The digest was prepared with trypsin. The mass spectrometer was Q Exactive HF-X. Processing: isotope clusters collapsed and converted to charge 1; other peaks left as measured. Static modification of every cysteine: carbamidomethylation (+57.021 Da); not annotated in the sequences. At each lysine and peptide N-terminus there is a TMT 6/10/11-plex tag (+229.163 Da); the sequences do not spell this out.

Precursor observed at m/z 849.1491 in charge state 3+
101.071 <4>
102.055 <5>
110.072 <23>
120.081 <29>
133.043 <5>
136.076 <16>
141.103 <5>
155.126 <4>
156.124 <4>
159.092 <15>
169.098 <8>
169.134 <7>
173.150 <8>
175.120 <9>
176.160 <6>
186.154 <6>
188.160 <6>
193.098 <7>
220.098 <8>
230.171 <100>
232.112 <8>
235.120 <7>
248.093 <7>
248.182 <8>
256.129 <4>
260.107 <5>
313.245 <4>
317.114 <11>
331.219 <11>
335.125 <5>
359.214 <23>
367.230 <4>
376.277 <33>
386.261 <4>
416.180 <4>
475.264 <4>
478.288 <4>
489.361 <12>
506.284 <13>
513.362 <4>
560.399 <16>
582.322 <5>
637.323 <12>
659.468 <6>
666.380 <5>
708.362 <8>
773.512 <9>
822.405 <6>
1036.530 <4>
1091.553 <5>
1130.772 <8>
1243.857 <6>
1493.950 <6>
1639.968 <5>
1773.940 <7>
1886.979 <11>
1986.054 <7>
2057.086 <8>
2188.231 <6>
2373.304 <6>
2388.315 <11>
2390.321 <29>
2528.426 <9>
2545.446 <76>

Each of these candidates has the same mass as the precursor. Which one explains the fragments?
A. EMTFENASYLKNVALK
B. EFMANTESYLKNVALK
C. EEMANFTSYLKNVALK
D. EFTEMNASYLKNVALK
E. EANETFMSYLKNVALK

It's B: EFMANTESYLKNVALK.

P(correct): 99%
Explained peaks: cleaved tag = 230.171, precursor = 2545.446, y1 = 376.277, immonium F = 120.081, b1 = 359.214, immonium Y = 136.076, y3 = 560.399, b2 = 506.284, y2 = 489.361, b3 = 637.323, b12 = 1886.979, a1 = 331.219, y5 = 773.512, y6 = 1130.772, b14 = 2057.086, b4 = 708.362, b13 = 1986.054, b5 = 822.405, y7 = 1243.857, y9 = 1493.950, y4 = 659.468, immonium E = 102.055, ANTE internal = 416.180, a2 = 478.288